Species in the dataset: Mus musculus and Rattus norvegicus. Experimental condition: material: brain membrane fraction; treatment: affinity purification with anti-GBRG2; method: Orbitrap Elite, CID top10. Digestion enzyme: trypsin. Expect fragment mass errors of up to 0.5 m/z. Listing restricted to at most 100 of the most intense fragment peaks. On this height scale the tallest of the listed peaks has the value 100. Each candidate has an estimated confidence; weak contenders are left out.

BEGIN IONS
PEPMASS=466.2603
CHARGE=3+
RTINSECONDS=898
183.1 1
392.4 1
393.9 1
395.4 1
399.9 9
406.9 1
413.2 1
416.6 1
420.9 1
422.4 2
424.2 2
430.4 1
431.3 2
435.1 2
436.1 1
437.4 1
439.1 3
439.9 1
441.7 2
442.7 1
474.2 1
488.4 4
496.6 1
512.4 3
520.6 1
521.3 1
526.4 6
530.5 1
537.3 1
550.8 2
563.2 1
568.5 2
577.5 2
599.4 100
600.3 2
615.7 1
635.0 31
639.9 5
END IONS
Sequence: GAFHVSQAILTPR
ID confidence: leaning
Peaks accounted for:
ion	m/z
y11^2+	635.0
b5	512.4
b8^2+ or y7^2+	399.9
y5 or b6	599.4